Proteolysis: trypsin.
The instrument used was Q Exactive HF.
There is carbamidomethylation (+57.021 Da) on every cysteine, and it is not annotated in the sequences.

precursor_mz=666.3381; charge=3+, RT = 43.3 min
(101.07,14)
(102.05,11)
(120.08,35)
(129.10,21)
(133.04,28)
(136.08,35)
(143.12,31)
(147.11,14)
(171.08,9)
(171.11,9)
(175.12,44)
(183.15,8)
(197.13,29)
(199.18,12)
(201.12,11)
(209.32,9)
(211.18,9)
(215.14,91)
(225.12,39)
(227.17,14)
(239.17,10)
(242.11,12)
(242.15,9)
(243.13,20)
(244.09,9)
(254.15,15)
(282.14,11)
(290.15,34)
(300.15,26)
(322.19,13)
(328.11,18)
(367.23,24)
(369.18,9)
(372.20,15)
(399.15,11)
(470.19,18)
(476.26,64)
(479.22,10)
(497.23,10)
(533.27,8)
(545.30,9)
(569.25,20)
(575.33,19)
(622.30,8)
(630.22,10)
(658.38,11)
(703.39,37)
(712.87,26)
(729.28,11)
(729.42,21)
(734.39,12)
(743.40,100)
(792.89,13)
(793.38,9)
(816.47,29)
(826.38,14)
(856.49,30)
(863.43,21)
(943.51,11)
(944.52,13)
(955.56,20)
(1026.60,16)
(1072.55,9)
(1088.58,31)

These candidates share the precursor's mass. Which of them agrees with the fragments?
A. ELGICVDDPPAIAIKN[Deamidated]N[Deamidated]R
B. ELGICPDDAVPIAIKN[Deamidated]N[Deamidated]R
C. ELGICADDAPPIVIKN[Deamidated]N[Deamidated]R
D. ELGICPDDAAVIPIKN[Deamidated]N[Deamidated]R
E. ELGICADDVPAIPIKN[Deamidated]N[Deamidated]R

D; ELGICPDDAAVIPIKN[Deamidated]N[Deamidated]R.

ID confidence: 99%
Annotation: 102.05 (a_1), 133.04 (imm(C(cam))), 175.12 (y_1), 215.14 (a_2), 225.12 (b_2-H2O), 242.15 (int AAV), 243.13 (b_2), 282.14 (b_3-H2O), 290.15 (y_2), 300.15 (b_3), 328.11 (int PDD), 372.20 (y_6++), 399.15 (int PDDA), 470.19 (int PDDAA), 533.27 (y_4), 712.87 (y_13++), 743.40 (y_6), 792.89 (y_14++), 856.49 (y_7), 955.56 (y_8), 1026.60 (y_9)